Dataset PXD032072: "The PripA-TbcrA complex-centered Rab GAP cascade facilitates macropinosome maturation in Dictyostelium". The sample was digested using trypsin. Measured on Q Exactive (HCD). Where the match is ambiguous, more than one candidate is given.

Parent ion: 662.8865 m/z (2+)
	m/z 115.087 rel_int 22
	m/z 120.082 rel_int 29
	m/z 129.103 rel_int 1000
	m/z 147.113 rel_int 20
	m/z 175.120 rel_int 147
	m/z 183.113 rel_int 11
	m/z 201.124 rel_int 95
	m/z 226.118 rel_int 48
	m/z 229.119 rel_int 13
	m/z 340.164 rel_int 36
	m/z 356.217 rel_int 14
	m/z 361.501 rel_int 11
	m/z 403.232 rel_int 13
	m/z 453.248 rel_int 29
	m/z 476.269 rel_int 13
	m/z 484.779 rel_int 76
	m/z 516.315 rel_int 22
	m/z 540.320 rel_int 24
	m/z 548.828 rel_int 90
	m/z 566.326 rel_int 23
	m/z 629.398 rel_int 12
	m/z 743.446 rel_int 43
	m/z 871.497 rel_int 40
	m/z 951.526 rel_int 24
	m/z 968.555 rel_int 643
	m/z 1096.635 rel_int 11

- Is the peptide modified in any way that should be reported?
  Nope.

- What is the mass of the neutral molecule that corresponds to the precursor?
  Taking the proton mass 1.00728 off the m/z and then multiplying by 2 gives 1323.758 Da.

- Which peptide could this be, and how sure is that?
  1. DLKPQNLLIDR [confident, 99%]

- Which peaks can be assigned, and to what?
  y1 (175.12), y3 (403.23), y4 (516.32), y5 (629.40), y6 (743.45), y7 (871.50), y8 (968.56), y8++ (484.78), y9 (1096.64), y9++ (548.83), b2 (229.12), y8-NH3 (951.53), y8-NH3++ (476.27), y9-NH3++ (540.32), a2 (201.12), internal PQ (226.12), internal PQN (340.16), internal PQNL (453.25)

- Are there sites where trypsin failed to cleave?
  It has none.